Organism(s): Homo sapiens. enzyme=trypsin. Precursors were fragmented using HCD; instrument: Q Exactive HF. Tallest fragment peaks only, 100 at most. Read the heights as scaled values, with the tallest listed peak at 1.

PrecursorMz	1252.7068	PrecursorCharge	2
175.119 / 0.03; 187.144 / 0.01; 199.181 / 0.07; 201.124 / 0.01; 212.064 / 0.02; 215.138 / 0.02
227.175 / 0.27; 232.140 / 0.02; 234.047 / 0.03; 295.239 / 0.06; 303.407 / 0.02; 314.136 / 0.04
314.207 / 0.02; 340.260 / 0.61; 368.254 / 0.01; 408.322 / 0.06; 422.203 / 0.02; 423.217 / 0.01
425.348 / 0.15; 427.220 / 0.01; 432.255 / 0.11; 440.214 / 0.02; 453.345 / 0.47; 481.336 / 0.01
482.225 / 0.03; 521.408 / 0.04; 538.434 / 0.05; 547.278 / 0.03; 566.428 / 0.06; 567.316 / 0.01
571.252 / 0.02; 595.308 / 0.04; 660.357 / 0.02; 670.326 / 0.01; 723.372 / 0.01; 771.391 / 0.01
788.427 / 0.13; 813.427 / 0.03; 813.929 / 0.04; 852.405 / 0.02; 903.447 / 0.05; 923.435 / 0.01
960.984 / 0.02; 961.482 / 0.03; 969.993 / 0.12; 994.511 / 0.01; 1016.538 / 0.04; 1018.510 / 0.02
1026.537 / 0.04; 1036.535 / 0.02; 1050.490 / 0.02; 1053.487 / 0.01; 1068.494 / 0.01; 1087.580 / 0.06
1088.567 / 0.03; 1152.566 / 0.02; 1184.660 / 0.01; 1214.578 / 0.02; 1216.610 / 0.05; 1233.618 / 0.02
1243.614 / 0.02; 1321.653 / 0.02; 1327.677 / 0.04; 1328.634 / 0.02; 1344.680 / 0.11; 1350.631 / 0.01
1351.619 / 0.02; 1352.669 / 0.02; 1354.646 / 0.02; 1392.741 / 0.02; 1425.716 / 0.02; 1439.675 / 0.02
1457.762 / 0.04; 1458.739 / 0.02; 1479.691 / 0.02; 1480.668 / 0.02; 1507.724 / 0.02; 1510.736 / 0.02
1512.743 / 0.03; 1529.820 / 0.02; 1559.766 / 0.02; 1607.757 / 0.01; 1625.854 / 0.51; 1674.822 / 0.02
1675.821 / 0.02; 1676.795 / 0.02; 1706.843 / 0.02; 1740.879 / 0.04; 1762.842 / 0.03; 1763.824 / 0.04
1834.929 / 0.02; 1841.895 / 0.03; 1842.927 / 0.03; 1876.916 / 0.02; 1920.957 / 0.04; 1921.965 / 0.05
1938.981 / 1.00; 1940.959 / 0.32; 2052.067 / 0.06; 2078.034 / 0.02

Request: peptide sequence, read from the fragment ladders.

The 2+ precursor ion, m/z 1252.7068, has neutral mass 2503.399 Da.

y series, read from the C-terminus, beginning at water plus a proton (19.018):
y1 175.119: +156.101 = R
y2 232.140: +57.021 = G
y4 432.255: +200.115 = a gap, perhaps L/I + S, or T + V
y5 547.278: +115.023 = D
y7 788.427: +241.149 = a gap, perhaps L/I + Q
y8 903.447: +115.020 = D
y9 1016.538: +113.091 = L/I
y10 1087.580: +71.042 = A
y11 1216.610: +129.030 = E
y12 1344.680: +128.070 = Q
y13 1457.762: +113.082 = L/I
y15 1625.854: +168.092 = a gap, perhaps A + P
y16 1740.879: +115.025 = D
y18 1938.981: +198.102 = a gap, perhaps P + T
y19 2052.067: +113.086 = L/I
Interval from the last y ion to the full peptide (MH+): 452.34 = a gap of unknown composition

b series, reading in from the N-terminus, initial value a proton (1.007):
b2 227.175: +226.168 = a gap consistent with L/I + L/I
b3 340.260: +113.085 = L/I
b4 453.345: +113.085 = L/I
b5 566.428: +113.083 = L/I

Putting the steps together: (226.168 Da)LLL(198.102 Da)D(168.092 Da)LQEALD(241.149 Da)D(200.115 Da)GR. This is not a full sequence. L stands for leucine or isoleucine, which have the same mass.

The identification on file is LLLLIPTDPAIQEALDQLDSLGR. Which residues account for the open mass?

Gap 226.168 -> LL (226.168)
Gap 198.102 -> PT (198.100)
Gap 168.092 -> PA (168.090)
Gap 241.149 -> QL (241.143)
Gap 200.115 -> SL (200.116)
Peptide mass: 2503.390 Da (calculated).

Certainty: very high
Matched peaks: y18 at 1938.981, b3 at 340.260, y15 at 1625.854, b4 at 453.345, b2 at 227.175, a4 at 425.348, y7 at 788.427, y18++ at 969.993, y12 at 1344.680, y4 at 432.255, a2 at 199.181, b5 at 566.428, y10 at 1087.580, y19 at 2052.067, y8 at 903.447, y18-NH3 at 1921.965, a5 at 538.434, y11 at 1216.610, y13 at 1457.762, int PTD at 314.136, int PTDPAI at 595.308, y16 at 1740.879, y9 at 1016.538, y18-H2O at 1920.957, y15++ iso1 at 813.929, y19++ at 1026.537, y1 at 175.119, y18-NH3++ at 961.482, y15++ at 813.427, int PTDPA at 482.225, y5 at 547.278, y2 at 232.140, y18-H2O++ at 960.984, int SL at 201.124, int IPTD at 427.220, y7-NH3 at 771.391